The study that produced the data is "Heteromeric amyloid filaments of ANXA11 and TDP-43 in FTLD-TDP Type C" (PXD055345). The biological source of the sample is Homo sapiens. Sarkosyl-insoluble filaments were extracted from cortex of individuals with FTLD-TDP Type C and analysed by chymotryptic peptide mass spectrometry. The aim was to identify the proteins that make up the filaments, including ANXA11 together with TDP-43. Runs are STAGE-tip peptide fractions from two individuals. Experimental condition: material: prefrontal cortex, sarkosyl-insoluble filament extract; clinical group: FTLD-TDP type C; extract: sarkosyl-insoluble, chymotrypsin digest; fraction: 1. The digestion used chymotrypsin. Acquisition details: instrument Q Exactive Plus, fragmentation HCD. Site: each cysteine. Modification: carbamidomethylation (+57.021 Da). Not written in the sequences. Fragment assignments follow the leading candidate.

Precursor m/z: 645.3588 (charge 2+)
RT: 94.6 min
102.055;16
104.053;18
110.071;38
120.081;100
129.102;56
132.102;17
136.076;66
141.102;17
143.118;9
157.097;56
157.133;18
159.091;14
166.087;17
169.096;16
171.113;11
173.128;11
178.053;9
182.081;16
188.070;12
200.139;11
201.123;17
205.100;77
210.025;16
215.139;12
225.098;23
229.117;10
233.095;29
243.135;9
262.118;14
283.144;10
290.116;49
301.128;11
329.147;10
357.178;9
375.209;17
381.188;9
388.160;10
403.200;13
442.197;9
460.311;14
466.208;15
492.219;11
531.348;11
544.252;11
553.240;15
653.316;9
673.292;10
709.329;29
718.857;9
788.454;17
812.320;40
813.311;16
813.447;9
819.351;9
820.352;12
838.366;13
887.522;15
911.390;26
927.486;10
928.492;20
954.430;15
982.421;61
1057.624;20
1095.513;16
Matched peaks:
m/z 205.100: a2
m/z 290.116: b3
m/z 233.095: b2
m/z 1057.624: y10
m/z 104.053: imm. M
m/z 132.102: y1
m/z 788.454: y7
m/z 375.209: a4
m/z 102.055: imm. E
m/z 887.522: y8
m/z 460.311: y4
m/z 262.118: a3
m/z 403.200: b4
m/z 531.348: y5
m/z 329.147: internal EQA
m/z 357.178: internal VEQ
Candidate peptides:
- TMGLVEQAKSLL, firm
Molecular formula: C56H100N14O18S; Monoisotopic mass: 1288.7061 Da; Intensity explained: 26%; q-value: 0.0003; Organism: Homo sapiens; Precursor neutral mass: 1288.703 Da